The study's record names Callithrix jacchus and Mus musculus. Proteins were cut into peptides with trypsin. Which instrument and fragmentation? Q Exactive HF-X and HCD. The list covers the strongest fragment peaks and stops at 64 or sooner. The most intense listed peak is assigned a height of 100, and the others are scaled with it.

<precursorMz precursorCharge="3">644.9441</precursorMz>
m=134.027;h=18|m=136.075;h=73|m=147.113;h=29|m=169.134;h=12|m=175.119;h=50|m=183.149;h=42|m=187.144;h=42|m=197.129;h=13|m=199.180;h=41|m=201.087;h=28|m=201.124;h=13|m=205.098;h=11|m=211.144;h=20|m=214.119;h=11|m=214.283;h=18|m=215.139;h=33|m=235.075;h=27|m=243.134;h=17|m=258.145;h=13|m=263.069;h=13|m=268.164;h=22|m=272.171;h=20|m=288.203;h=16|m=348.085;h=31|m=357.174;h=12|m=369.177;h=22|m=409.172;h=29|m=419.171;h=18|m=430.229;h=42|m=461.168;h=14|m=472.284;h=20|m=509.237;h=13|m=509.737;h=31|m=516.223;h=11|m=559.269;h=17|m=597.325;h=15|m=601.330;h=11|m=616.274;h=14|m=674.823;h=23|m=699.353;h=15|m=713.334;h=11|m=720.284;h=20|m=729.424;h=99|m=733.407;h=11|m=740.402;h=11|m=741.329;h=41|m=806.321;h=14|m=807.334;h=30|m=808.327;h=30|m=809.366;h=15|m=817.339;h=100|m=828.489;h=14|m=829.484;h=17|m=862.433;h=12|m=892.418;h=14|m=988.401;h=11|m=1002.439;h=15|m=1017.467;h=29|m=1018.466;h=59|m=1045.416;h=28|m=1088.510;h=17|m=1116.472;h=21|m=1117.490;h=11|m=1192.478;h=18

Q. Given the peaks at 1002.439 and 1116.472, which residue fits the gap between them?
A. Observed difference: 114.033. Matching residue: asparagine (N). Residue mass: 114.043.

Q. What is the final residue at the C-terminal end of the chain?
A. That is lysine (K).

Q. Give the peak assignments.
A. y1+ +K (147.113); y4+ +GPE (430.229); y5+ +E (559.269); y6+ +C(cm) (720.284); y7+ +P (817.339); y7++ (409.172); y9+ +GN (988.401); y10+ +G (1045.416); y11+ +F (1192.478); b2+ +TC(cm) (263.069); b3+ +R (419.171); b4+ +P (516.223); b6+ +PQ (741.329); b9+ +FGG (1002.439); b10+ +N (1116.472); y2-H2O+ (258.145); b3-H2O++ (201.087); a2+ (235.075); a6+ (713.334); internal-C(cm)EG (348.085)

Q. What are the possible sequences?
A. TC(cm)RPPQFGGNPC(cm)EGPEK (confidence 99%)

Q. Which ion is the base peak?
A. m/z 817.339 = y7+; the last 7 residues (PCEGPEK), charge 1+.

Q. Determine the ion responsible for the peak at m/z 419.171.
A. The signal at m/z 419.171 is annotated b3+: the first 3 residues (TCR), charge 1+.